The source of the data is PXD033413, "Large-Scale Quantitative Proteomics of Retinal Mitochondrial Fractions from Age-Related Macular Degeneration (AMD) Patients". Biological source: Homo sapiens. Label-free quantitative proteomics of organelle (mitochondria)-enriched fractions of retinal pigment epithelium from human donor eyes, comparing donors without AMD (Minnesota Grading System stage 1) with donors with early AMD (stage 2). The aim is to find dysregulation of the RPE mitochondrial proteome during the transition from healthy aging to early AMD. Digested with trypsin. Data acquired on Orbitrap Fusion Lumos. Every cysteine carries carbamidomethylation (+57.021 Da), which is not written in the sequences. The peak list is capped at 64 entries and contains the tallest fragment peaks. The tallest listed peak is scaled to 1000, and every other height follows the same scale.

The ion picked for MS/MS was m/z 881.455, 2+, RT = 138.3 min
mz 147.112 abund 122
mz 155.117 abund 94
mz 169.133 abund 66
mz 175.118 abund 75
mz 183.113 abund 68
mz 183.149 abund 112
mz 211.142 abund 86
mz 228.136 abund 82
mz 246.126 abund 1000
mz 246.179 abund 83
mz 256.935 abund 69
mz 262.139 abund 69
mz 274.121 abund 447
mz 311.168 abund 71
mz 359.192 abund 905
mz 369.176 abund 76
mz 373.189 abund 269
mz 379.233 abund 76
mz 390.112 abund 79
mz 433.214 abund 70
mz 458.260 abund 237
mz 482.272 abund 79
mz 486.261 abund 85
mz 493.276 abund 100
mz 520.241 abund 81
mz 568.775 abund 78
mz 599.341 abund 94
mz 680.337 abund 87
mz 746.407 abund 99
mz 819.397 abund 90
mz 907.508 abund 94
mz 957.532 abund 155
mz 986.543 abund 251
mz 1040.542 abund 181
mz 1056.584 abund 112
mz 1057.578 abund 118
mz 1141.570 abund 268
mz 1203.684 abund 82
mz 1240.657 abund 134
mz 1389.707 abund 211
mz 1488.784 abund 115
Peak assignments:
- 147.112: y1
- 246.126: a2
- 262.139: y2
- 274.121: b2
- 359.192: y3
- 373.189: b3
- 458.260: y4
- 957.532: y9
- 1056.584: y10
- 1057.578: y10 isotope
- 1389.707: y13
- 1488.784: y14
Candidate: CLVGEFVSDALLVPDK - almost certain, 99%
Formula: C79H128N18O25S
Theoretical neutral mass: 1760.9019 Da
Matched intensity: 56%
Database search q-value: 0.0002
Source protein: Amyloid-beta precursor protein (APP, P05067)
Location: 117-132
Species: Homo sapiens
Precursor neutral mass: 1760.895 Da
Residues the ladder does not order: C1-L2, G4-F6, S8-L12